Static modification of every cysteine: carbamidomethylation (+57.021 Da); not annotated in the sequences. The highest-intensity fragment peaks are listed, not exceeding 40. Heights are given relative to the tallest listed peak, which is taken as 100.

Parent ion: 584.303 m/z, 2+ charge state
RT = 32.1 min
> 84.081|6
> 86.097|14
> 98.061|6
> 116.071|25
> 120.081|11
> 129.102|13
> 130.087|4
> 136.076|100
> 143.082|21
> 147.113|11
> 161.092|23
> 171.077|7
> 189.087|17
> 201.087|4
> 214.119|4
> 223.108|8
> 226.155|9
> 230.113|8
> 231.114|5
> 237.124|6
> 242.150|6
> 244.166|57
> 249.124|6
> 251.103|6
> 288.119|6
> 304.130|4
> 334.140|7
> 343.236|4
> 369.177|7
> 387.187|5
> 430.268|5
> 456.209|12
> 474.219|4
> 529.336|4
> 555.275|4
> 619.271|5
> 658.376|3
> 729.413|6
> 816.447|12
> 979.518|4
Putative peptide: STYSAEVSVPK
Confidence: secure
Modified residues: none; Molecular formula: C51H82N12O19; Explained intensity: 69%; Protein: Leukotriene A(4) hydrolase (LTA4H, A0ABI7XWI5); Residues the ladder does not order: S1-T2
Peak identities:
* 147.113 = y1
* 244.166 = y2
* 343.236 = y3
* 430.268 = y4
* 529.336 = y5
* 658.376 = y6
* 729.413 = y7
* 816.447 = y8
* 979.518 = y9
* 189.087 = b2
* 129.102 = y1-H2O
* 130.087 = y1-NH3
* 226.155 = y2-H2O
* 171.077 = b2-H2O
* 334.140 = b3-H2O
* 161.092 = a2
* 201.087 = int. AE
* 223.108 = int. YS-CO
* 251.103 = int. YS
* 288.119 = int. SAE
* 387.187 = int. SAEV
* 84.081 = imm. K-NH3
* 136.076 = imm. Y

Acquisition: Derived from Felis catus. Experimental condition: material: brain tissue; health: healthy. The protease here was trypsin. MS/MS on Q Exactive HF, fragmentation by HCD.